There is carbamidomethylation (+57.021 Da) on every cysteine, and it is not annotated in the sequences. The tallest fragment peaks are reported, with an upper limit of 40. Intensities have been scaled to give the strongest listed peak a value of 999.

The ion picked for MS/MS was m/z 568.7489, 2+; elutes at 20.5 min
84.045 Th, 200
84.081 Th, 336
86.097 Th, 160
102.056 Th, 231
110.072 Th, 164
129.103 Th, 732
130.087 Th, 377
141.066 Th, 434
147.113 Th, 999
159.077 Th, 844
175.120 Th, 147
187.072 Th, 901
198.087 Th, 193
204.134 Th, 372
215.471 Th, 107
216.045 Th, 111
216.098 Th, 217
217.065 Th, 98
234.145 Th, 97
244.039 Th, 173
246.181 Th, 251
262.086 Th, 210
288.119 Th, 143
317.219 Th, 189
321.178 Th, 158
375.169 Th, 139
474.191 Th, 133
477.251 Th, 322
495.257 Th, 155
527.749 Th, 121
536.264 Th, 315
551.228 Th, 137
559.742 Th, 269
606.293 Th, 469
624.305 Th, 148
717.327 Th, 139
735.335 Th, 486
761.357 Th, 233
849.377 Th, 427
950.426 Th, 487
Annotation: y1+ 147.113; y2+ 246.181; y3+ 317.219; y4+ 477.251; y5+ 606.293; y6+ 735.335; y7+ 849.377; y8+ 950.426; b2+ 187.072; b3+ 288.119; y1-H2O+ 129.103; y1-NH3+ 130.087; y6-H2O+ 717.327; a2+ 159.077; precursor-H2O++ 559.742; TN-H2O internal 198.087; TN internal 216.098; E-H2O immonium 84.045; K-NH3 immonium 84.081; E immonium 102.056
Proposed sequence: GETNEECAVK
Est. probability: 0.99
PTMs: only the fixed ones | Formula: C44H73N13O20S | Cleavages seen: 8 of 9 | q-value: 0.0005 | Protein: glyceraldehyde-3-phosphate dehydrogenase (phosphorylating) (TPI/GAP, D7FP79) | Location: 102-111 | Precursor neutral mass: 1135.483 Da

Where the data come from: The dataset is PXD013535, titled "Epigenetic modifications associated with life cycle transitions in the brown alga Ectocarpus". Sample source (organism): Ectocarpus siliculosus. Conditions of this sample: strain: Ec32; material: histones from isolated nuclei; extract: acid-extracted histones, SDS-PAGE gel band, protease digest. The enzyme used for digestion was trypsin. Data were collected with HCD fragmentation on Q Exactive HF-X.